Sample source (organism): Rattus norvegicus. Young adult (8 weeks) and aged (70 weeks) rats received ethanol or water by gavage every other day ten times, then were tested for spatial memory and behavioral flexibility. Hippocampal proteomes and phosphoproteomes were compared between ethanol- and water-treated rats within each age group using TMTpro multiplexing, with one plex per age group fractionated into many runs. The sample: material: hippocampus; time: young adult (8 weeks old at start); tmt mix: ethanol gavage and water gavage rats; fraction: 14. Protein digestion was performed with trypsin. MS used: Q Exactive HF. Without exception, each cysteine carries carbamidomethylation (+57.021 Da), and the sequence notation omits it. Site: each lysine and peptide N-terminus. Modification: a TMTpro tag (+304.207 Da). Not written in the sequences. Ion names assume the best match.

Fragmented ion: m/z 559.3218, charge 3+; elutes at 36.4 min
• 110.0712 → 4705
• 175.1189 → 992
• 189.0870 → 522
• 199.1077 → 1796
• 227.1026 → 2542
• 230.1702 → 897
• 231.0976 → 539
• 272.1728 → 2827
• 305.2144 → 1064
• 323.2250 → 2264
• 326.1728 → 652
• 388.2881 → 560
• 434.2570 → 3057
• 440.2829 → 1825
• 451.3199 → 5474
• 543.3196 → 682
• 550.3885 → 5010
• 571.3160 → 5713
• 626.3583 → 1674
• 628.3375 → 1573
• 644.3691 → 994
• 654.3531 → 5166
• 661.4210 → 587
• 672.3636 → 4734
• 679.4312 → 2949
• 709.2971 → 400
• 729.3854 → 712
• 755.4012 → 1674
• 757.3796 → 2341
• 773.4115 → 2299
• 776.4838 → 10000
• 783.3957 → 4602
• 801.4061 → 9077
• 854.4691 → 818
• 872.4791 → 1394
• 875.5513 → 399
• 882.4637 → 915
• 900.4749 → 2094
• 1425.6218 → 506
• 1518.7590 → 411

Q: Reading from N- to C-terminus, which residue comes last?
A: Lysine, symbol K.

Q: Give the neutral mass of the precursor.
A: Applying (m/z − 1.00728) × 3 yields 1674.944 Da.

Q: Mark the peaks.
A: 451.3199 is y1 +K, 550.3885 is y2 +V, 679.4312 is y3 +E, 776.4838 is y4 +P, 875.5513 is y5 +V, 434.2570 is b1 +E, 571.3160 is b2 +H, 672.3636 is b3 +T, 801.4061 is b4 +E, 900.4749 is b5 +V, 661.4210 is y3-H2O, 654.3531 is b3-H2O, 783.3957 is b4-H2O, 882.4637 is b5-H2O, 543.3196 is a2, 644.3691 is a3, 773.4115 is a4, 872.4791 is a5, 199.1077 is internal-PE-CO, 227.1026 is internal-PE, 231.0976 is internal-TE, 326.1728 is internal-EVP, 110.0712 is Imm-H, 305.2144 is tag ion

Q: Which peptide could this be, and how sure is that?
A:
  EHTEVPEVK	99%

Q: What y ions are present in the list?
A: y1, y2, y3, y4 and y5.

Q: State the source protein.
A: Phosphatidylinositol-3,5-bisphosphate 3-phosphatase MTMR3 (Mtmr3, Q5PQT2), residues 706 to 714.